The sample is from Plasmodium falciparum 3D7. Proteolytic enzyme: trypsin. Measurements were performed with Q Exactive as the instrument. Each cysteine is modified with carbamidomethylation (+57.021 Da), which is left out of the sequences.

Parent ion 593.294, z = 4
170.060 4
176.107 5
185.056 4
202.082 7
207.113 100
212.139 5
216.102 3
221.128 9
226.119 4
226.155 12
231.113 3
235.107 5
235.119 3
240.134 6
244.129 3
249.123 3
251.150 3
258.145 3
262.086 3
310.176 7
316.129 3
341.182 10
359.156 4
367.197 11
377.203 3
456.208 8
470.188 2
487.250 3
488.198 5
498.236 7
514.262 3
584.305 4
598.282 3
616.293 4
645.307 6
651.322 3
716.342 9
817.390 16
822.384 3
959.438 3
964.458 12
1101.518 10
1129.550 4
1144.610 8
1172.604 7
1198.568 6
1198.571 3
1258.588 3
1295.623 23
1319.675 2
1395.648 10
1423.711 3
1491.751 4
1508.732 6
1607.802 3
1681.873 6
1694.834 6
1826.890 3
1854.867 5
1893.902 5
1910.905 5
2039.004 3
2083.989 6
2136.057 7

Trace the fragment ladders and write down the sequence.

Given a precursor m/z of 593.294 and a charge of 4+, the neutral mass equals 2369.147 Da.

y ladder (C-terminus first), start = water + proton (19.018):
y2 310.176: +291.158 = a gap, perhaps K + Y
y3 367.197: +57.021 = G
y4 498.236: +131.039 = M
y5 645.307: +147.071 = F
y6 716.342: +71.035 = A
y7 817.390: +101.048 = T
y8 964.458: +147.068 = F
y9 1101.518: +137.060 = H
y10 1198.571: +97.053 = P
y11 1295.623: +97.052 = P
y12 1423.711: +128.088 = K
y? 1910.905: +487.194 = a gap that this step does not resolve
y? 2039.004: +128.099 = K
y? 2136.057: +97.053 = P
Spacing between the final y ion and MH+: 234.10 = a gap, perhaps A + Y, or F + S, or H + P

Reading, N- to C-terminus: [234.10 Da]PK[487.194 Da]KPPHFTAFMG[291.158 Da] (unresolved stretches are given as masses).

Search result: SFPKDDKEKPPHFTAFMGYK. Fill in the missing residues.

Gap 234.10 -> SF (234.100)
Gap 487.194 -> DDKE (487.191)
Gap 291.158 -> YK (291.158)
Whole peptide: calculated 2369.151 Da, measured 2369.147.

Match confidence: 99%
Annotated peaks:
ion	m/z
a2	207.11
y11	1295.62
y7	817.39
y8	964.46
internal PK	226.16
y3	367.20
internal PKD	341.18
y9	1101.52
y6	716.34
internal FT-CO	221.13
internal PKDD	456.21
y2	310.18
y18	2136.06
y4	498.24
y5	645.31
internal KE-H2O	240.13
b2	235.11
y16	1910.91
internal DDKE	488.20
internal PKDDK	584.31
internal KDD	359.16
internal PH	235.12
y17	2039.00
y10	1198.57
internal KE	258.15
y12	1423.71
internal KD	244.13
internal FT	249.12
internal PPHFTA	651.32
internal KDDK	487.25
internal FT-H2O	231.11